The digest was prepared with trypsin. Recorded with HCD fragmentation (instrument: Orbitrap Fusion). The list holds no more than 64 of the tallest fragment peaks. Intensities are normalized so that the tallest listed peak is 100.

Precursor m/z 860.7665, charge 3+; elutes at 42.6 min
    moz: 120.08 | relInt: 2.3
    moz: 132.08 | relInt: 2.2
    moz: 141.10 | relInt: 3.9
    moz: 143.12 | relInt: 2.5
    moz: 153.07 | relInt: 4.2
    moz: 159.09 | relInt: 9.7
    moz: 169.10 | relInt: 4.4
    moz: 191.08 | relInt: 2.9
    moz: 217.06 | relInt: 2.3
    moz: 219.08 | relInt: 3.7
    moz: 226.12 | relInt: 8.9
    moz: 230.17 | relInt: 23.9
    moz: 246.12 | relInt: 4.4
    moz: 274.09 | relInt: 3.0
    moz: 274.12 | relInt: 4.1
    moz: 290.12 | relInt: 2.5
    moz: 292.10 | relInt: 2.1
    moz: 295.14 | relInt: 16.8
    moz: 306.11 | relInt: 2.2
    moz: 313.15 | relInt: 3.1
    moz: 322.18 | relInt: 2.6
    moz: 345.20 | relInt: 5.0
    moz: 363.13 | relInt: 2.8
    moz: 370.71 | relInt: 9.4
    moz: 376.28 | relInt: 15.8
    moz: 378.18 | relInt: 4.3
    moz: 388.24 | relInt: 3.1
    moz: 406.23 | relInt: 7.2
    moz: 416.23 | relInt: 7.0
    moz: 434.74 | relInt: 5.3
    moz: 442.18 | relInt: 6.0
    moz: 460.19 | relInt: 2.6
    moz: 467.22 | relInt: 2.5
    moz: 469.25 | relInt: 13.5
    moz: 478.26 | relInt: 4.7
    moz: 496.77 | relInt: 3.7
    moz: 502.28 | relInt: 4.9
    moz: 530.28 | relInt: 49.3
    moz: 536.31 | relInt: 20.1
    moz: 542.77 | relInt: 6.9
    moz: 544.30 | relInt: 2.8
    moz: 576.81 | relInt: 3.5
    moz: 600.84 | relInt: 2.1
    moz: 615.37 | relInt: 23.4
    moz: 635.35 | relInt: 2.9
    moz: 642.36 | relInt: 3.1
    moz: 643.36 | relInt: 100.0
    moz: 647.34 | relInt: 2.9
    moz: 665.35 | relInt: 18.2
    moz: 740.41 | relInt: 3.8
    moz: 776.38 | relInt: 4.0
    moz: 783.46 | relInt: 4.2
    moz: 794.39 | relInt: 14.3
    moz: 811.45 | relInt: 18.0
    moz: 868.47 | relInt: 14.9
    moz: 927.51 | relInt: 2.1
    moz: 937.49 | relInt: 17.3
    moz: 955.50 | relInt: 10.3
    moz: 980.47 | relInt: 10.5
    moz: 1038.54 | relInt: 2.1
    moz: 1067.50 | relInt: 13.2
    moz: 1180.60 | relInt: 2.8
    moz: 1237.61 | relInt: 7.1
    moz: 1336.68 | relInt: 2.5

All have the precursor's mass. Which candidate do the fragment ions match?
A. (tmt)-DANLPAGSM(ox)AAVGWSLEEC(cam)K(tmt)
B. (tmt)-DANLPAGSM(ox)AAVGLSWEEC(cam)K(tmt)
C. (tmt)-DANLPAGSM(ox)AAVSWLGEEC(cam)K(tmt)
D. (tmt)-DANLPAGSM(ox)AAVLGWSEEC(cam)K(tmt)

Candidate B, (tmt)-DANLPAGSM(ox)AAVGLSWEEC(cam)K(tmt). Compare the matched b and y ions: 15 for A, 17 for B, 14 for C and 15 for D.

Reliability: 0.99
What each peak is: {"141.10": "internal PA-CO", "159.09": "imm(W)", "169.10": "internal PA", "191.08": "internal M(ox)A-CO", "219.08": "internal M(ox)A", "226.12": "internal PAG", "230.17": "cleaved tag", "246.12": "internal SW-CO", "274.09": "internal GSM(ox)-H2O", "274.12": "internal SW", "290.12": "internal M(ox)AA", "292.10": "internal GSM(ox)", "306.11": "internal SM(ox)A", "313.15": "internal PAGS", "345.20": "b1+", "363.13": "internal AGSM(ox)", "376.28": "y1+", "388.24": "a2+", "416.23": "b2+", "460.19": "internal PAGSM(ox)", "502.28": "a3+", "530.28": "b3+", "536.31": "y2+", "615.37": "a4+", "643.36": "b4+", "647.34": "y3-H2O+", "665.35": "y3+", "740.41": "b5+", "776.38": "y4-H2O+", "783.46": "a6+", "794.39": "y4+", "811.45": "b6+", "868.47": "b7+", "927.51": "a8+", "937.49": "b8-H2O+", "955.50": "b8+", "980.47": "y5+", "1038.54": "b9-CH4SO+", "1067.50": "y6+", "1180.60": "y7+", "1237.61": "y8+", "1336.68": "y9+"}